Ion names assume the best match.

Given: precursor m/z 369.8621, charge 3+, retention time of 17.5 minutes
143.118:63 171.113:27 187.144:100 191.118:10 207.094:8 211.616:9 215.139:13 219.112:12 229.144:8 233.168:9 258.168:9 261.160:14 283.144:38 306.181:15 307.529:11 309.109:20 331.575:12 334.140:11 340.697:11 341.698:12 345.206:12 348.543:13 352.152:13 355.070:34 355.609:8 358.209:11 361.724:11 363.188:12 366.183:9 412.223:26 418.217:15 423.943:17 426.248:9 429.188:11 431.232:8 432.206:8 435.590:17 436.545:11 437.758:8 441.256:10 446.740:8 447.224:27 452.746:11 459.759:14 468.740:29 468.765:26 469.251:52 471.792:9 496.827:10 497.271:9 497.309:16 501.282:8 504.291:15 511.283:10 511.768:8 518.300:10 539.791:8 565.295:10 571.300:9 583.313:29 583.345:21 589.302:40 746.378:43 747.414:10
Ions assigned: 583.313 -> y(5), 746.378 -> y(6) +Y, 447.224 -> y(7)^2+ +F, 215.139 -> b(2) +TL, 211.616 -> y(3)-NH3^2+, 565.295 -> y(5)-H2O, 187.144 -> a(2), 429.188 -> internal-GSFH
Sequence: TLFYGSFHK(+8.01)
Est. probability: 0.25
Neutral mass: 1106.564 Da

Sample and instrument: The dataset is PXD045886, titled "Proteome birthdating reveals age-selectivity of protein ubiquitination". Origin (species): Homo sapiens. Sample conditions: treatment: vehicle (DMSO). Digestion protease: trypsin. The mass spectrometer used was Orbitrap Fusion Lumos, with HCD as the fragmentation method.